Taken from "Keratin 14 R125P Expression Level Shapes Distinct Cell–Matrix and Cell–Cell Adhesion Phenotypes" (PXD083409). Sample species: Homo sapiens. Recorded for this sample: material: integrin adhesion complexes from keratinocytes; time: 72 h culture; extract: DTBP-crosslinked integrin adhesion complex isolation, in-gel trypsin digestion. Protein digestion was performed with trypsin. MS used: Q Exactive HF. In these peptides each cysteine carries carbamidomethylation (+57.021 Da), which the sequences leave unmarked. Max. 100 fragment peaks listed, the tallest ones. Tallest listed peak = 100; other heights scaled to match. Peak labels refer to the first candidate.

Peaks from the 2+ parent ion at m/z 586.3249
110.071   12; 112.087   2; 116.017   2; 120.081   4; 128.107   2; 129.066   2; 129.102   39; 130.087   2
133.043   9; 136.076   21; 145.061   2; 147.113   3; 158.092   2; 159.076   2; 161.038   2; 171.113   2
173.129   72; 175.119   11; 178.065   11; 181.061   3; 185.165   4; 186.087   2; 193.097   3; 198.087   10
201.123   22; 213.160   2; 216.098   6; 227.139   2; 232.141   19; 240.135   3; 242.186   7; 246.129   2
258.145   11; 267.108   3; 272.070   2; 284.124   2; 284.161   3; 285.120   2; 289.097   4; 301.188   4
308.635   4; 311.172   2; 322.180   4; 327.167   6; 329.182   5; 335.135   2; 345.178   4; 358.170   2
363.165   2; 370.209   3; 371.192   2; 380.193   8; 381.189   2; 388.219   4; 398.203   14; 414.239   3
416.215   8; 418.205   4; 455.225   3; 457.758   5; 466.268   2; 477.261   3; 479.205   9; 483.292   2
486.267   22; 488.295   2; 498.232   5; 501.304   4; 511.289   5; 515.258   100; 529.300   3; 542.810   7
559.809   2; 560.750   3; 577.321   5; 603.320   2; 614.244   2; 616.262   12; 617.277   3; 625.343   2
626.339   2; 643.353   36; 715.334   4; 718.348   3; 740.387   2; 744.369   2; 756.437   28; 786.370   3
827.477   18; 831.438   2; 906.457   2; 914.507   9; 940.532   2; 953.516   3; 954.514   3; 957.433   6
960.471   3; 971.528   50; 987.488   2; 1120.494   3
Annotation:
y(1) 175.119
y(2) 232.141
y(4) 418.205
y(5) 515.258
y(6) 643.353
y(6)(2+) 322.180
y(7) 756.437
y(8) 827.477
y(8)(2+) 414.239
y(9) 914.507
y(9)(2+) 457.758
y(10) 971.528
y(10)(2+) 486.267
y(11)(2+) 542.810
b(2) 201.123
b(3) 258.145
b(4) 345.178
b(5) 416.215
b(6) 529.300
y(1)-NH3 158.092
y(5)-NH3 498.232
y(6)-H2O 625.343
y(7)-NH3(2+) 370.209
y(10)-H2O 953.516
y(10)-H2O(2+) 477.261
b(3)-H2O 240.135
b(4)-H2O 327.167
b(5)-H2O 398.203
b(6)-H2O 511.289
a(2) 173.129
a(5) 388.219
a(6) 501.304
p-H2O(2+) 577.321
int GS 145.061
int SA 159.076
int LG 171.113
int GSA-H2O 198.087
int GSA 216.098
int LK 242.186
int PGE 284.124
int LGSA 329.182
imm(R-NH3) 112.087
Candidate peptides:
- SLGSALKPGEGR (firm)
Mods: none
Chemical formula: C49H86N16O17
Monoisotopic mass: 1170.6357 Da
Error: -0.4 ppm
Share of listed intensity explained: 69%
Bonds covered: 10 of 11
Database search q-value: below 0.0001
Protein's organism: Homo sapiens
Measured neutral mass: 1170.635 Da